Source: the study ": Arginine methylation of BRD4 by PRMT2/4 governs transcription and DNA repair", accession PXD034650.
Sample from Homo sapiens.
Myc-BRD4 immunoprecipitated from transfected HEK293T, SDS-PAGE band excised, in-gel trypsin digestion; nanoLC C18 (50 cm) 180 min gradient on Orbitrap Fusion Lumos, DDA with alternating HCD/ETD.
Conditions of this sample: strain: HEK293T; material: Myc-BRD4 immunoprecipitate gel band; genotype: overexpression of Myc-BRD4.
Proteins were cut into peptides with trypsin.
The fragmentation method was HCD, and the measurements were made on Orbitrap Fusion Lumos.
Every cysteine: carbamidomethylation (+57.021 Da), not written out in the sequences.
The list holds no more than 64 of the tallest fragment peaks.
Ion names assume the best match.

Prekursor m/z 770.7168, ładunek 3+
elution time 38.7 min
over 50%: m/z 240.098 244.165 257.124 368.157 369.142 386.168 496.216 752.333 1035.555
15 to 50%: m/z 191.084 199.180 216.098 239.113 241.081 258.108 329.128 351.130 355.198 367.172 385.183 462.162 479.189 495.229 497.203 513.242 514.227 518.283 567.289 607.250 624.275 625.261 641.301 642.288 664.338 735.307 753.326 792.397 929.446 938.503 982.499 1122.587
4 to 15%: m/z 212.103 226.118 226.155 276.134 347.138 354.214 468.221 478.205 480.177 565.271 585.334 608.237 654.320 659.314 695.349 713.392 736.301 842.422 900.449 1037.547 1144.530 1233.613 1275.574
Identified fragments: 191.084 -> a2; 226.155 -> y2-H2O; 244.165 -> y2; 329.128 -> b3-H2O; 347.138 -> b3; 354.214 -> y3-H2O; 355.198 -> y3-NH3; 367.172 -> int(THQ); 468.221 -> int(PQQN); 518.283 -> y9^2+; 565.271 -> int(PPQQN); 567.289 -> int(PQQNV); 585.334 -> y5; 664.338 -> int(PPQQNV); 695.349 -> int(PQQNVQ); 713.392 -> y6; 900.449 -> y16-NH3^2+; 938.503 -> y8; 982.499 -> y17^2+; 1035.555 -> y9; 1122.587 -> y10; 1233.613 -> y11-NH3; 1275.574 -> b11
Proposed peptide: MSQFQSLTHQSPPQQNVQPK
Estimated probability: 0.90
PTMs: none
Mass error: +2.7 ppm
Matched intensity: 31%
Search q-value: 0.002
From protein: Bromodomain-containing protein 4 (BRD4, O60885)
Residues: 1073-1092
Species: Homo sapiens
Measured neutral mass: 2309.129 Da
Cleavage: one end was not made by the enzyme